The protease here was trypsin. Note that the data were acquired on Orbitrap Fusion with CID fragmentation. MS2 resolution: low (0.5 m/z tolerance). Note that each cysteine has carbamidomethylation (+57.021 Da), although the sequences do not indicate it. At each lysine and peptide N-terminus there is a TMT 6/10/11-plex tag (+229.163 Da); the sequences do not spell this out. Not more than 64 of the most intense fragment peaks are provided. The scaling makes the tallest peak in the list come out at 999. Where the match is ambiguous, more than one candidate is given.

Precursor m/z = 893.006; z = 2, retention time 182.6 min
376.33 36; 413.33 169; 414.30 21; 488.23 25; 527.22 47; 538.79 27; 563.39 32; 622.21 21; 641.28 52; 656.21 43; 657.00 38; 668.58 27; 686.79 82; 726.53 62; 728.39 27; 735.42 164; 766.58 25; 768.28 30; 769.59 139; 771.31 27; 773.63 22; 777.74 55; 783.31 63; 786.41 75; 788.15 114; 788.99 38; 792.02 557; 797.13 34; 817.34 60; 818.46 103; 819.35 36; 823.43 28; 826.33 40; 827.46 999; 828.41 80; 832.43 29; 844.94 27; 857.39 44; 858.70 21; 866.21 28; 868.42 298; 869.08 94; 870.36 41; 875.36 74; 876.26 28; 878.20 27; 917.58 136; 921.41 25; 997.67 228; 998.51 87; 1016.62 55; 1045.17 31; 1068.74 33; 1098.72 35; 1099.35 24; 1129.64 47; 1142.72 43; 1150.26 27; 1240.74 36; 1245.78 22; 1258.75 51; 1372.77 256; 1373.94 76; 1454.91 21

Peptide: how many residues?
Length: 14 residues.

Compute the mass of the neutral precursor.
1783.997 Da = 2 × (m/z − 1.00728).

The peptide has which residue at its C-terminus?
It is leucine or isoleucine (L/I).

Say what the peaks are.
413.33  y4
917.58  y8
1016.62  y9
1129.64  y10
414.30  b2
769.59  b5
868.42  b6
997.67  b7
1098.72  b8
1258.75  b9
1372.77  b10
1240.74  b9-H2O
1373.94  b10 isotope

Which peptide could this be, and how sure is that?
LAEILVETCNPLAL 99%

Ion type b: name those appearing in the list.
b2, b5, b6, b7, b8, b9 and b10.